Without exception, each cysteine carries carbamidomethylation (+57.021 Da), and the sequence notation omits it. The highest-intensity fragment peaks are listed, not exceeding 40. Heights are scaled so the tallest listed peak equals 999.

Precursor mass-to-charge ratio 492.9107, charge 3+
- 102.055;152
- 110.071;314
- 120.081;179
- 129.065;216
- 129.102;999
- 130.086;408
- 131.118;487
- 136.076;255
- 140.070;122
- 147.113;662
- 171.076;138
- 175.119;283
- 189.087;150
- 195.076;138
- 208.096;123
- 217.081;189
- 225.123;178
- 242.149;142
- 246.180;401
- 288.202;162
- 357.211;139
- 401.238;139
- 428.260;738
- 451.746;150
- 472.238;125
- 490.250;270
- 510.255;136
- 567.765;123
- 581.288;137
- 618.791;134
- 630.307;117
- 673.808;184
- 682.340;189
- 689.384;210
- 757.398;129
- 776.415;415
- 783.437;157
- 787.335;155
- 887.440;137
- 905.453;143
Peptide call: IQTDNESAKDEVK
Confidence: confident, 99%
Mods: none; Molecular formula: C60H101N17O26; Theoretical neutral mass: 1475.7104 Da; Mass error: -0.1 ppm; Intensity explained: 50%; Backbone bonds with an ion: 9 of 12; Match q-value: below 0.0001; Neutral mass: 1475.710 Da
Peak identities:
Imm-E 102.06
y1-H2O 129.10
y1-NH3 130.09
y1 147.11
b2-NH3 225.12
b2 242.15
y2 246.18
y3-H2O 357.21
y4-H2O 472.24
y4 490.25
y9^2 510.26
y10^2 567.77
y12-NH3^2 673.81
y6 689.38
y7 776.42
y8-H2O 887.44
y8 905.45

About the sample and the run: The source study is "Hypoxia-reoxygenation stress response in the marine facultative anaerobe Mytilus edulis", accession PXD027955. Species sampled: Mytilus edulis. Sample conditions: material: digestive gland mitochondria; extract: phosphoprotein enrichment; treatment: normoxic control. The enzyme used for digestion was trypsin. MS used: Q Exactive.